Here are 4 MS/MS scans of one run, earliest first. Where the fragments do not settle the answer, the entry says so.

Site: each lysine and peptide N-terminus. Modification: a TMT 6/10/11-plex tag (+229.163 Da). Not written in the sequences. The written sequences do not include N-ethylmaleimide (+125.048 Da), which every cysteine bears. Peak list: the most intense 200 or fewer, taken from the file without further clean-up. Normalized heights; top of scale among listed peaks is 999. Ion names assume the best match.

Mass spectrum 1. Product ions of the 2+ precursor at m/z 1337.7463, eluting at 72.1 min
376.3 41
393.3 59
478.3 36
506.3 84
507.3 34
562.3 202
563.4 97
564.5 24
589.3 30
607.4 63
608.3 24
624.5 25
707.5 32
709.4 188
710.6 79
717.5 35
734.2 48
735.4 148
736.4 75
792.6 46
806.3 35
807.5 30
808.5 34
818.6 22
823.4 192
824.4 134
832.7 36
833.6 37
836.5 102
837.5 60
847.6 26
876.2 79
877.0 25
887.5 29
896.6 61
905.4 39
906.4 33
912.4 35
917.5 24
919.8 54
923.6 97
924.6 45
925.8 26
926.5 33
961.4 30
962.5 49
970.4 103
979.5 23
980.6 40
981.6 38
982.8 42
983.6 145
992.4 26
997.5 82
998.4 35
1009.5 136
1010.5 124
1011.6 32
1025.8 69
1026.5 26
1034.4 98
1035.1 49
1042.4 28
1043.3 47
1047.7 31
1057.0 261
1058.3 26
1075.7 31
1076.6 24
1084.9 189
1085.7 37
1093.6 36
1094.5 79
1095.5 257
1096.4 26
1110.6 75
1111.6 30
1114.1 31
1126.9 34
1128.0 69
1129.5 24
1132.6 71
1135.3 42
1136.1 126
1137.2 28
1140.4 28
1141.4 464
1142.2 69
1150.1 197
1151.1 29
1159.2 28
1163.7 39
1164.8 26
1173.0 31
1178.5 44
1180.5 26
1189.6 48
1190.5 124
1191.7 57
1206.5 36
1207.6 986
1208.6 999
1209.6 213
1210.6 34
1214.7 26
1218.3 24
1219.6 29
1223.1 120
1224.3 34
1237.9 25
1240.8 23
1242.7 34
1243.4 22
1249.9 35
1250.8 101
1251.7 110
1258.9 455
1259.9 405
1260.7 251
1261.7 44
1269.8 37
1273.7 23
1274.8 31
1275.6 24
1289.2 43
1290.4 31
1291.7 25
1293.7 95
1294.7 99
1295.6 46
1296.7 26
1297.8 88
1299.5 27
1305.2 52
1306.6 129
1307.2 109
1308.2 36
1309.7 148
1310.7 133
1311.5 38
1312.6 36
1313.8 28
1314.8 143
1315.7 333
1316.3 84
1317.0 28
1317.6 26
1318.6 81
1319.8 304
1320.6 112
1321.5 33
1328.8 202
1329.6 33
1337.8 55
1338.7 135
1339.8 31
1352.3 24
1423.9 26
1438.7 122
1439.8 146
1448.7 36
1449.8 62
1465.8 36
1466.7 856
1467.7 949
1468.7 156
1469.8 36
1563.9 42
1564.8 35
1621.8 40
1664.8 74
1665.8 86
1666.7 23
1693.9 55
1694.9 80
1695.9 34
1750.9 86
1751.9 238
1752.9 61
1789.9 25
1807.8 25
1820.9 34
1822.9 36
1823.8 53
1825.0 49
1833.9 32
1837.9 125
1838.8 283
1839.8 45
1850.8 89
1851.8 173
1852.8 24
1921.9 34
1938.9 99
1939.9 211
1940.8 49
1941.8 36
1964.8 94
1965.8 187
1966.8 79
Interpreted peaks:
376.3,y1
478.3,a2
506.3,b2
507.3,b2+i
562.3,y2
563.4,y2+i
589.3,b3-H2O
607.4,b3
608.3,b3+i
707.5,a4
709.4,y3
710.6,y3+i
717.5,b4-H2O
735.4,b4
736.4,b4+i
808.5,a5
823.4,y4
836.5,b5
837.5,b5+i
905.4,b6-H2O
923.6,b6
924.6,b6+i
962.5,b7-H2O
980.6,b7
1009.5,y5
1093.6,y6-NH3
1110.6,y6
1111.6,y6+i
1141.4,y15^2
1189.6,y7-H2O
1190.5,y7-NH3
1191.7,y7-NH3+i
1207.6,y7
1319.8,b8-H2O
1320.6,b8-H2O+i
1449.8,b9-NH3
1466.7,b9
1467.7,b9+i
1563.9,b10
1564.8,b10+i
1664.8,b11
1665.8,b11+i
1693.9,y9
1750.9,y10
1837.9,y11
1850.8,b12
Peptide: YLTQTSGKEPTWNFWK isolated at M+1
Assignment confidence: 0.90
Close rivals: YLTQTSGKEPTWN(+0.98)FWK (prob. 0.10)
Formula: C118[13C]12H192N25[15N]3O32

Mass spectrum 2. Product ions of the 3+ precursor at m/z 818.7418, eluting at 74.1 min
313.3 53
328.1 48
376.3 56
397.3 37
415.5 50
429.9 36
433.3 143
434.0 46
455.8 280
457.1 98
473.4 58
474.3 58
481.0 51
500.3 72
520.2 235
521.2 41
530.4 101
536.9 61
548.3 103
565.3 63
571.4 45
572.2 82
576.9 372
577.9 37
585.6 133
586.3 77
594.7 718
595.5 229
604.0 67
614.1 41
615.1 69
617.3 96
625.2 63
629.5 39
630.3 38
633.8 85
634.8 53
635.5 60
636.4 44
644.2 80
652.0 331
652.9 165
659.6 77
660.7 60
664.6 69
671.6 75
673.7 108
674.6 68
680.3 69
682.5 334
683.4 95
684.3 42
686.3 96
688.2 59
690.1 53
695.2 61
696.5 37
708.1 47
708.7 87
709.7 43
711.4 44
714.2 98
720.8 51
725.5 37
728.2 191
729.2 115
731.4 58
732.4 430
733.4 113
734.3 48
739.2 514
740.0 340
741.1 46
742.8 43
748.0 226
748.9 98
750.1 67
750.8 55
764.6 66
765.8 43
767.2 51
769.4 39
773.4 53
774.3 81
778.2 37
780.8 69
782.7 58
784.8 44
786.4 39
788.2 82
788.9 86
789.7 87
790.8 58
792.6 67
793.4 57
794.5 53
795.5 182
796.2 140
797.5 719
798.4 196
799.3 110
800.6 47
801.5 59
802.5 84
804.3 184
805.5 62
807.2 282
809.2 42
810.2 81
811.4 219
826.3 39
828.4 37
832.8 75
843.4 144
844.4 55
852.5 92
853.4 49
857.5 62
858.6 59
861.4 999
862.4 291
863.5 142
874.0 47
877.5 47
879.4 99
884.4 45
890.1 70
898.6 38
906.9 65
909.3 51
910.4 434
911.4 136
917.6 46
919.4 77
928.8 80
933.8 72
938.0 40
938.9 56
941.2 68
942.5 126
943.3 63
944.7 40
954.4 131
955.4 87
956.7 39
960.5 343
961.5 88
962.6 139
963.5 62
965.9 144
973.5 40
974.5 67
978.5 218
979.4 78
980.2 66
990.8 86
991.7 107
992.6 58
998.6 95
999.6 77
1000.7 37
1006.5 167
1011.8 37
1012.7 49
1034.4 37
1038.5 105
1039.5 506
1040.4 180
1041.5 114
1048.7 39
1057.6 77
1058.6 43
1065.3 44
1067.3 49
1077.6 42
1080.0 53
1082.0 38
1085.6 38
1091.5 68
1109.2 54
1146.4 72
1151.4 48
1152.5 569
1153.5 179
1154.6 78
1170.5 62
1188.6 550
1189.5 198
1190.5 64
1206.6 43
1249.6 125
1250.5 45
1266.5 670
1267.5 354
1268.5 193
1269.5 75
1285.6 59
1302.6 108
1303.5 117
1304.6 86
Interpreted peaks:
376.3,y1
433.3,y2
548.3,y3
576.9,b8^2
594.7,y9^2
617.3,y4
633.8,b9^2
652.0,y10^2
680.3,b4
682.5,b10^2
732.4,y5
733.4,y5+i
748.0,b11^2
797.5,b12^2
811.4,b5
843.4,y6-H2O
861.4,y6
862.4,y6+i
910.4,b6
911.4,b6+i
954.4,b15^2
960.5,y7
961.5,y7+i
1039.5,b7
1040.4,b7+i
1091.5,y8
1152.5,b8
1153.5,b8+i
1188.6,y9
1189.5,y9+i
1266.5,b9
1267.5,b9+i
1302.6,y10
Peptide: YDATMVEINPMVEDS(-18.01)DGK
Assignment confidence: 0.45
Close rivals: YDATMVEINPMVEDSD(-18.01)GK (prob. 0.35); YDATMVEINPMVED(-18.01)SDGK (prob. 0.10)

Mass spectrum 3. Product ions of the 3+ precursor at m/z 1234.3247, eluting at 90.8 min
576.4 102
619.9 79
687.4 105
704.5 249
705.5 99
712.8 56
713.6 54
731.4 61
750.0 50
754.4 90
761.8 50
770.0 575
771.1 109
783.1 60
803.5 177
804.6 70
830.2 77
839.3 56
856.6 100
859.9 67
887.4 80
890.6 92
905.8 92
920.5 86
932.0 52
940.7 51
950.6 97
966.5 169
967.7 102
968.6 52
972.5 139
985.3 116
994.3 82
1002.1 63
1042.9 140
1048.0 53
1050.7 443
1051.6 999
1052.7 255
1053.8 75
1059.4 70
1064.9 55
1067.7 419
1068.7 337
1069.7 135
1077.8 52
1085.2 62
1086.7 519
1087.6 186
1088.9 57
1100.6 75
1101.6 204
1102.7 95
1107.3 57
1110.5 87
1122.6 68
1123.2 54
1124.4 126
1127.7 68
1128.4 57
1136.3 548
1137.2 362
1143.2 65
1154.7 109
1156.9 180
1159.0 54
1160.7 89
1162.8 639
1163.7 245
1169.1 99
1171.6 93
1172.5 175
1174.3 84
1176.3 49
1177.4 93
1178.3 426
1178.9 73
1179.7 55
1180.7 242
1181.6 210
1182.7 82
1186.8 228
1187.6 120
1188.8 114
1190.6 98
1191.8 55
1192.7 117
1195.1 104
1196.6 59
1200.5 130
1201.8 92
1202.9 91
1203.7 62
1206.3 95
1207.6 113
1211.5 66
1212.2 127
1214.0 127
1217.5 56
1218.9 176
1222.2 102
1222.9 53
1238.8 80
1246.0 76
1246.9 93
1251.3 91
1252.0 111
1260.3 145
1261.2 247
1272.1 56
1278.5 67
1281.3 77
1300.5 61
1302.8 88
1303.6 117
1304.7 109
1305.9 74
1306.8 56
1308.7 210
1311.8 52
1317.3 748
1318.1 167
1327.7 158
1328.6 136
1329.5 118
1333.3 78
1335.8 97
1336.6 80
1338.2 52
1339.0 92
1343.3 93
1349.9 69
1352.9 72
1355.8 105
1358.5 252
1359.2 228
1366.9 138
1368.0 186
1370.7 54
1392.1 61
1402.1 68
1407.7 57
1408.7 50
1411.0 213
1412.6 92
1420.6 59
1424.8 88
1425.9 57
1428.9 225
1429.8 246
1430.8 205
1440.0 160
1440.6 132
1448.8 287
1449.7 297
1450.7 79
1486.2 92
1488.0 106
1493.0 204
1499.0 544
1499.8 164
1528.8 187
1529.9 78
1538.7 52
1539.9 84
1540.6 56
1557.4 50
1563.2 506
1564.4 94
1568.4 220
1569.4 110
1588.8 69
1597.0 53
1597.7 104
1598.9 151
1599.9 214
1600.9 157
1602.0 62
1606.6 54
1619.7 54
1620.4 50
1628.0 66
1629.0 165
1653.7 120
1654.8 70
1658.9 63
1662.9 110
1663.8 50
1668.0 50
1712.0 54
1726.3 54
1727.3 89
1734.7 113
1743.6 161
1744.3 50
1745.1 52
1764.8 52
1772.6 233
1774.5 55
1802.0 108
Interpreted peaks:
576.4,y3
704.5,y4
705.5,y4+i
803.5,y5
804.6,y5+i
856.6,b13^2
950.6,b15^2
966.5,y6
967.7,y6+i
972.5,b6
1051.6,b17^2
1067.7,y7
1068.7,y7+i
1101.6,b7
1102.7,b7+i
1136.3,b19^2
1178.3,b20-H2O^2
1180.7,y8
1181.6,y8+i
1238.8,b8
1317.3,b22^2
1327.7,y9
1328.6,y9+i
1368.0,b23^2
1424.8,b10
1425.9,b10+i
1428.9,y10
1499.0,b25^2
1539.9,b11
1563.2,b26^2
1598.9,y12
1662.9,b28^2
1712.0,b13
Peptide: SRQELEQ(+0.98)HSVDTASTSDAVTFITYVQSLK isolated at M+1
Assignment confidence: 0.60
Close rivals: SRQ(+0.98)ELEQHSVDTASTSDAVTFITYVQSLK isolated at M+1 (prob. 0.15); SRQELEQHSVDTASTSDAVTFITYVQSLK isolated at M+2 (prob. 0.10)

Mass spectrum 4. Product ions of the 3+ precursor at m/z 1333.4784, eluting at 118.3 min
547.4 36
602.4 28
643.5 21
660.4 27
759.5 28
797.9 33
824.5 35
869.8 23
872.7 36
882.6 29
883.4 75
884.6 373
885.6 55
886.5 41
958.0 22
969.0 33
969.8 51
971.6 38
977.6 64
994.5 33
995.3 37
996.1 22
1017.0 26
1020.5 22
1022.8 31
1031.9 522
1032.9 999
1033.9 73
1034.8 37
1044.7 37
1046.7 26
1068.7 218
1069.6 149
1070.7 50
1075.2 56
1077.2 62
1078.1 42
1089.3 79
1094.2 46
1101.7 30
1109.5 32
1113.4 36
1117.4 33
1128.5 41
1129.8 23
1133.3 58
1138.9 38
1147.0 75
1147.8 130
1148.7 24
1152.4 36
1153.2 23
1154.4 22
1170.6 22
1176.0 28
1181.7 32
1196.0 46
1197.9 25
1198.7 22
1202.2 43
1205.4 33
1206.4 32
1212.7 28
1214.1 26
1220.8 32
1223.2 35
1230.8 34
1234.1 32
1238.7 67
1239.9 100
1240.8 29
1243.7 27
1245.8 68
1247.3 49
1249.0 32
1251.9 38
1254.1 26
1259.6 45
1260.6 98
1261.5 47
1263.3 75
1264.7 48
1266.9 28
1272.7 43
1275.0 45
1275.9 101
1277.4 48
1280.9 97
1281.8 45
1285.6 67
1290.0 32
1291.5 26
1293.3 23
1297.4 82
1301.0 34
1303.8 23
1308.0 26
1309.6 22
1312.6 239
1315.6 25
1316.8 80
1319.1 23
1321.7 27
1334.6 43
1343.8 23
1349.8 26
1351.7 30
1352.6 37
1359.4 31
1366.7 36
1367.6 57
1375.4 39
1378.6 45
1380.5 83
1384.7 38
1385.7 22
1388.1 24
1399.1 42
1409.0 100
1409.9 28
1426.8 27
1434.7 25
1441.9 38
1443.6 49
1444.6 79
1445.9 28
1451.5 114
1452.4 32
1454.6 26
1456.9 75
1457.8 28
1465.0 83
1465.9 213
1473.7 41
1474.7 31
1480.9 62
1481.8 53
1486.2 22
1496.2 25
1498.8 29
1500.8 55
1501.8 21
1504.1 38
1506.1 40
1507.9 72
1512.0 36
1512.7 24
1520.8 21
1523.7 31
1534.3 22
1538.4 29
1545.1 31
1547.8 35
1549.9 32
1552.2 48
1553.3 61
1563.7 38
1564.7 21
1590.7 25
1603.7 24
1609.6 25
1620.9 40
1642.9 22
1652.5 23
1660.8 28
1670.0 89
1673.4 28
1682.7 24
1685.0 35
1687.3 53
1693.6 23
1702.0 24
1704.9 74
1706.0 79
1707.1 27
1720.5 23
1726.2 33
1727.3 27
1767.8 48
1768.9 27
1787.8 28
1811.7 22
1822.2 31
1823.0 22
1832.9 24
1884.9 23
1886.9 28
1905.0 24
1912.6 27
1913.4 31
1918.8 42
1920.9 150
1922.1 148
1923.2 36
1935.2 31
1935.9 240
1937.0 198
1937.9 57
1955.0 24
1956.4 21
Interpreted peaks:
660.4,y4
759.5,y5
872.7,y6
1031.9,y15^2
1068.7,y8
1069.6,y8+i
1101.7,b6
1147.8,b14^2
1181.7,y9
1230.8,b7
1260.6,b16^2
1316.8,b17^2
1343.8,b8
1465.9,b20^2
1480.9,b9
1481.8,b9+i
1670.0,b24^2
Peptide: IEASKNELHN(+0.98)LLDKPQLQGIPVLVLGNK
Assignment confidence: 0.80
Close rivals: IEASKN(+0.98)ELHNLLDKPQLQGIPVLVLGNK (prob. 0.10); something unlisted (prob. 0.10)

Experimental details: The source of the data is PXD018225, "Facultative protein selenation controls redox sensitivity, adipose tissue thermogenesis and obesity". Species: Mus musculus. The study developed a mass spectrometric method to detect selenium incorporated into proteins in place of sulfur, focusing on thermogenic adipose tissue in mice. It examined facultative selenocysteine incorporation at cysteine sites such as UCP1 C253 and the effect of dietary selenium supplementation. Protein digestion was performed with trypsin. Fragment spectra were generated by CID and measured on LTQ Orbitrap Velos. Fragment m/z values are accurate only to about 0.5.